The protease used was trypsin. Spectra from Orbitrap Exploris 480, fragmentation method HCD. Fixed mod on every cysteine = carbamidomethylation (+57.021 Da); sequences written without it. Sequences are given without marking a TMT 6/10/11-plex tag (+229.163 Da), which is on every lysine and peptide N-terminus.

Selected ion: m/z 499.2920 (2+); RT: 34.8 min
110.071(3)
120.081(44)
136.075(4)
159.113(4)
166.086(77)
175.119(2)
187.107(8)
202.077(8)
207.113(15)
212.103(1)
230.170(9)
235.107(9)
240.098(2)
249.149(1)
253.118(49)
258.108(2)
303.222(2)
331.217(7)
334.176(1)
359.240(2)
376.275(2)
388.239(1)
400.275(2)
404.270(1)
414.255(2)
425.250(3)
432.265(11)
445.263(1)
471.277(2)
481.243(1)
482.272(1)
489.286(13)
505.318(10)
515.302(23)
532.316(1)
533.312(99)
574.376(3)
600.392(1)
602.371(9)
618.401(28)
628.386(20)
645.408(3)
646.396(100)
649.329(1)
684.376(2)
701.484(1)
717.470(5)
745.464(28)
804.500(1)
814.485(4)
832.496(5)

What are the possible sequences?
TTTIVSF
How sure: confident, 99%

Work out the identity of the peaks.
y1 +F (166.086) | y2 +S (253.118) | b1 +T (331.217) | b2 +T (432.265) | b3 +T (533.312) | b4 +I (646.396) | b5 +V (745.464) | b6 +S (832.496) | y2-H2O (235.107) | y3-H2O (334.176) | b2-H2O (414.255) | b3-H2O (515.302) | b4-H2O (628.386) | b6-H2O (814.485) | a1 (303.222) | a2 (404.270) | a3 (505.318) | a4 (618.401) | a5 (717.470) | a6 (804.500) | int(VS-CO) (159.113) | int(VS) (187.107) | imm. F (120.081) | intact tag (230.170)

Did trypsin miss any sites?
Zero missed sites.